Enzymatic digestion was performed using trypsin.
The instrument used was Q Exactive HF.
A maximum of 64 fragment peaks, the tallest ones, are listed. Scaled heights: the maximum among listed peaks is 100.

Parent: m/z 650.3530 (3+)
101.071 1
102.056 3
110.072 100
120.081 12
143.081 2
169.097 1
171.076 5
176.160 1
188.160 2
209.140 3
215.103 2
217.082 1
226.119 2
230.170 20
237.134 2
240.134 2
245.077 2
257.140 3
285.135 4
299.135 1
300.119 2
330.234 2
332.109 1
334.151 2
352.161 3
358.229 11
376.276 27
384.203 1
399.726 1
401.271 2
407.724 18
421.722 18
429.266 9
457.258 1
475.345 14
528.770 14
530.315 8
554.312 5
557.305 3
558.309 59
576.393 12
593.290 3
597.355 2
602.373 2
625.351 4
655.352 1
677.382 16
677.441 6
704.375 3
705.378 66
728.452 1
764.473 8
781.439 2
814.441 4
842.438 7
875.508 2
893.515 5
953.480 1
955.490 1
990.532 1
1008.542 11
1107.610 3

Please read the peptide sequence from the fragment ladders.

The precursor at m/z 650.3530 with charge 3+ has a neutral mass of 1948.037 Da.

Beginning at water plus a proton (19.018), read the y ions from the C-terminus:
y1 376.276: +357.258 = K(+229.16)
y2 475.345: +99.069 = V
y3 576.393: +101.048 = T
y4 677.441: +101.048 = T
y5 764.473: +87.032 = S
y6 893.515: +129.042 = E
y7 1008.542: +115.027 = D
y8 1107.610: +99.068 = V
From the last y ion to the intact peptide (MH+): 841.43 = residues left unassigned

In the b series, reading runs from the N-terminus and begins at a proton (1.007):
b1 358.229: +357.222 = Q with the terminal +229.16
b2 429.266: +71.037 = A
b3 558.309: +129.043 = E
b4 705.378: +147.069 = F
b5 842.438: +137.060 = H

With a calculated mass of 1948.031 Da, [TMT6plex]-QAEFHVDESTTVK[TMT6plex] is the matched peptide.

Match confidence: confident, 99%
Peaks accounted for: 376.276 = y1 | 475.345 = y2 | 576.393 = y3 | 677.441 = y4 | 764.473 = y5 | 893.515 = y6 | 1008.542 = y7 | 1107.610 = y8 | 554.312 = y8²⁺ | 358.229 = b1 | 429.266 = b2 | 558.309 = b3 | 705.378 = b4 | 842.438 = b5 | 421.722 = b5²⁺ | 528.770 = b7²⁺ | 593.290 = b8²⁺ | 875.508 = y6-H2O | 990.532 = y7-H2O | 330.234 = a1 | 401.271 = a2 | 530.315 = a3 | 677.382 = a4 | 814.441 = a5 | 209.140 = HV-CO internal | 215.103 = VD internal | 217.082 = ES internal | 237.134 = HV internal | 245.077 = DE internal | 257.140 = FH-CO internal | 285.135 = FH internal | 332.109 = DES internal | 352.161 = HVD internal | 384.203 = FHV internal | 101.071 = Q immonium | 102.056 = E immonium | 110.072 = H immonium | 120.081 = F immonium | 230.170 = cleaved tag